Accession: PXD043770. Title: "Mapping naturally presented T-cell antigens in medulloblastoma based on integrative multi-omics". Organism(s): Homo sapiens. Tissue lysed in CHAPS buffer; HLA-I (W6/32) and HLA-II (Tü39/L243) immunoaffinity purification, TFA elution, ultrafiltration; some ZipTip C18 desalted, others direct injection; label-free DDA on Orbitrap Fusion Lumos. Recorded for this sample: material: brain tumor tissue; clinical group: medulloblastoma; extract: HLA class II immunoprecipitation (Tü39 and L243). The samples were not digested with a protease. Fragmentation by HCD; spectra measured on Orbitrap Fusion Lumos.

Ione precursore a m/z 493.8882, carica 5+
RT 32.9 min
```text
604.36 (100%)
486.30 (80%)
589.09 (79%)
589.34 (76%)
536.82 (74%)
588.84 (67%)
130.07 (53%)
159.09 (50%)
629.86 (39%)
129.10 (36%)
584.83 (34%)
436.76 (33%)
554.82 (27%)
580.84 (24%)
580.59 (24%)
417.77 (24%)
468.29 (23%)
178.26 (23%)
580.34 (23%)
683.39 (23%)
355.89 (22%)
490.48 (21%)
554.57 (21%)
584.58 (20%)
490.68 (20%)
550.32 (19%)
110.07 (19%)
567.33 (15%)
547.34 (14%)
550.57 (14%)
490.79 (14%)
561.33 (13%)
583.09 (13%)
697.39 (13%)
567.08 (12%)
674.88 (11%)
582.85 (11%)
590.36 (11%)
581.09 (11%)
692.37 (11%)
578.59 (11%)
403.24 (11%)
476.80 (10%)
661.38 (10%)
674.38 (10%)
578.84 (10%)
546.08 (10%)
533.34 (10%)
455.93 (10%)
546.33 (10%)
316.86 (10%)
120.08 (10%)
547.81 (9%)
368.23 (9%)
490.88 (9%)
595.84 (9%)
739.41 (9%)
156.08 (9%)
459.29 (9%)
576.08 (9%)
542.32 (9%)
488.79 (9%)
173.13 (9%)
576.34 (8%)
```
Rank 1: LSKRNPRQINWTVLYRRKH
Chance of being right: 90%
Runners-up: n/a
Elemental formula: C110H181N39O26
Theoretical neutral mass: 2464.4040 Da
Precursor error: +0.3 ppm
Explained intensity: 38%
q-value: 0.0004
Protein's organism: Homo sapiens
Residues whose order the peaks leave open: L1-Q8, L14-K18
Peaks accounted for:
110.07  imm. H
156.08  y1
159.09  imm. W
173.13  a2
403.24  b10^3
436.76  y6^2
468.29  b4-17
486.30  y7^2
490.48  precursor-17^5
490.68  precursor-17^5+i
490.79  b8^2
490.88  precursor-17^5+2i
536.82  y8^2
547.34  b9^2
595.84  b10-17^2
604.36  b10^2
629.86  y9^2
697.39  b11^2